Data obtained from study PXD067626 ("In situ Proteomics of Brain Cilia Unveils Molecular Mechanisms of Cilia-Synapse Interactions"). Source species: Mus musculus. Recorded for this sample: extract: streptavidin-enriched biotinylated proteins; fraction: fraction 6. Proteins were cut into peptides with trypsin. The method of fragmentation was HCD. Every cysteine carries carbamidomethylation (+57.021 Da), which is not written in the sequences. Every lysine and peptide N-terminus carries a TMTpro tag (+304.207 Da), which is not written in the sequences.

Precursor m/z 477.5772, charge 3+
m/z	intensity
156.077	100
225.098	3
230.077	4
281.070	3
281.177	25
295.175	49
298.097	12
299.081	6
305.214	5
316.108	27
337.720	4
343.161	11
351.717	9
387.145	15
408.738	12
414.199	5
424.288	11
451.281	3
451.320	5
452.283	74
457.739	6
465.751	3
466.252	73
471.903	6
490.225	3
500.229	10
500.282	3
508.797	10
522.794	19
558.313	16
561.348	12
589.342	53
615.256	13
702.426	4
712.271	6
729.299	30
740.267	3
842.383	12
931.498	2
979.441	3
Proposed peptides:
1. FHLNDLACH (confident)
Modified residues: only the fixed ones
Backbone bonds with an ion: 8 of 8
Cleavage: one end was not made by the enzyme
Peak identities:
156.077,y1
230.077,internal-ND
295.175,b2++
298.097,y2-H2O
305.214,cleaved tag
316.108,y2
343.161,internal-LND
351.717,b3++
387.145,y3
408.738,b4++
414.199,internal-NDLA
424.288,a1
452.283,b1
457.739,b5-NH3++
466.252,b5++
471.903,p-NH3+++
490.225,y8++
500.229,y4
522.794,b6++
558.313,b7++
561.348,a2
589.342,b2
615.256,y5
702.426,b3
712.271,y6-NH3
729.299,y6
842.383,y7
931.498,b5
979.441,y8